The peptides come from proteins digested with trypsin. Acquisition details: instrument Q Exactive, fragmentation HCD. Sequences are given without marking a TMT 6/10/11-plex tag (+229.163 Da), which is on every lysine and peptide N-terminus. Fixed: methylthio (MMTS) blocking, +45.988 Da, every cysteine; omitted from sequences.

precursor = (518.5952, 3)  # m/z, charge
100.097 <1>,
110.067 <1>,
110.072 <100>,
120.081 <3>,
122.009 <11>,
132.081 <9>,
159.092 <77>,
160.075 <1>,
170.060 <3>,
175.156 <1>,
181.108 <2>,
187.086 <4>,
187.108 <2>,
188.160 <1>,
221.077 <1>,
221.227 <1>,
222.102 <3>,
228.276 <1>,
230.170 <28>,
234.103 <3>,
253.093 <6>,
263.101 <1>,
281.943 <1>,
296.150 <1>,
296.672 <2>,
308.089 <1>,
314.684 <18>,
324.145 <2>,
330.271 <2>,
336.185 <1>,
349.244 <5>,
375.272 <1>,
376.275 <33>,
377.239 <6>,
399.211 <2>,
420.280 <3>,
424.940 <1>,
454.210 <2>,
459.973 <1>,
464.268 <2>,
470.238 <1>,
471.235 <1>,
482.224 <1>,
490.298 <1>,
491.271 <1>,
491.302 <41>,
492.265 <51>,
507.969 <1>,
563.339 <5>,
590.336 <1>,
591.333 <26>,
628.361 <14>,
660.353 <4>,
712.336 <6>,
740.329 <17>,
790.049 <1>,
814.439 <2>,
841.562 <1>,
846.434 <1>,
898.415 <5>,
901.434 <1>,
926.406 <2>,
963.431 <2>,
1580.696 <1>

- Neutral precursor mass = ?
  It is 1552.764 Da, since (m/z − 1.00728) × 3 gives that value.

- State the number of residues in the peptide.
  8 residues long.

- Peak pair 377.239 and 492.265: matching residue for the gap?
  gap=115.026; residue=aspartate (D); residue mass=115.027

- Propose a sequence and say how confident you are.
  #1 FDVCWHDK	very high, 99%

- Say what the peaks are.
  - Imm-H, 110.072
- Imm-F, 120.081
- Imm-W, 159.092
- cleaved tag, 230.170
- int HD, 253.093
- int WH-CO, 296.150
- y3++, 314.684
- int WH, 324.145
- a1+, 349.244
- y1+, 376.275
- b1+, 377.239
- y4-NH3++, 399.211
- a2+, 464.268
- y5++, 482.224
- y2+, 491.302
- b2+, 492.265
- a3+, 563.339
- b3+, 591.333
- y3+, 628.361
- a4+, 712.336
- b4+, 740.329
- y4+, 814.439
- a5+, 898.415
- b5+, 926.406
- y5+, 963.431